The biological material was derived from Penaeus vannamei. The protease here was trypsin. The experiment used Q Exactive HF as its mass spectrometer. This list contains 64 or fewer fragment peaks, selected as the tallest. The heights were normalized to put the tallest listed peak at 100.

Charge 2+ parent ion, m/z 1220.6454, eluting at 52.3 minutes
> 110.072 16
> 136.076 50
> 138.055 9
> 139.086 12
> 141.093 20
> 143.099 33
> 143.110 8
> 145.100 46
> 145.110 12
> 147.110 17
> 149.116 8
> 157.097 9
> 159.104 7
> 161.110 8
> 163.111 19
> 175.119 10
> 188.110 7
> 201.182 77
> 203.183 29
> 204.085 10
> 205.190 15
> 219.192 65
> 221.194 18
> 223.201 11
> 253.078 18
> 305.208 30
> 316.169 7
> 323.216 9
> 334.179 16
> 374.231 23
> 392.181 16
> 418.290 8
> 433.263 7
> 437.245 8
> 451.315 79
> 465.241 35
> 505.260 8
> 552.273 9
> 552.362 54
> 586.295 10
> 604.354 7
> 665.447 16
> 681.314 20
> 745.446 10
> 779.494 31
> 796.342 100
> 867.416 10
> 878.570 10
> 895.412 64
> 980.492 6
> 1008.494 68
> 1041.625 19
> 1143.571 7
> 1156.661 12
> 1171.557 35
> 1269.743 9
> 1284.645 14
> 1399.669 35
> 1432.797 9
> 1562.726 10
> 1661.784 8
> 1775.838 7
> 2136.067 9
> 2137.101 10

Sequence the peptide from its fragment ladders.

Given a precursor m/z of 1220.6454 and a charge of 2+, the neutral mass equals 2439.276 Da.

y series, read from the C-terminus, beginning at water plus a proton (19.018):
y1 451.315: +432.297 = K(+304.21)
y2 552.362: +101.047 = T
y3 665.447: +113.085 = L/I
y4 779.494: +114.047 = N
y5 878.570: +99.076 = V
y6 1041.625: +163.055 = Y
y7 1156.661: +115.036 = D
y8 1269.743: +113.082 = L/I
y9 1432.797: +163.054 = Y
From: last y ion; to: whole peptide (MH+); difference: 1007.49 = a gap of unknown composition

Series: b; read from: N-terminus; start: a proton (1.007):
b1 465.241: +464.234 = C(+57.02) with the terminal +304.21
b2 552.273: +87.032 = S
b3 681.314: +129.041 = E
b4 796.342: +115.028 = D
b5 895.412: +99.070 = V
b6 1008.494: +113.082 = L/I
b7 1171.557: +163.063 = Y
b8 1284.645: +113.088 = L/I
b9 1399.669: +115.024 = D
b10 1562.726: +163.057 = Y
b11 1661.784: +99.058 = V
b12 1775.838: +114.054 = N
Mass difference, last b ion to MH+ minus H2O: 646.43 = a gap of unknown composition

Sequence matched: [iTRAQ8plex]-C[Carbamidomethyl]SEDVLYLDYVNITK[iTRAQ8plex] (theoretical mass 2439.282 Da). Telling L from I takes more than these masses.

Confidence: very high
Matched peaks: 136.076 [Imm-Y], 392.181 [YLD internal], 437.245 [a1], 451.315 [y1], 465.241 [b1], 552.273 [b2], 552.362 [y2], 665.447 [y3], 681.314 [b3], 779.494 [y4], 796.342 [b4], 867.416 [a5], 878.570 [y5], 895.412 [b5], 1008.494 [b6], 1041.625 [y6], 1156.661 [y7], 1171.557 [b7], 1269.743 [y8], 1284.645 [b8], 1399.669 [b9], 1432.797 [y9], 1562.726 [b10], 1661.784 [b11], 1775.838 [b12]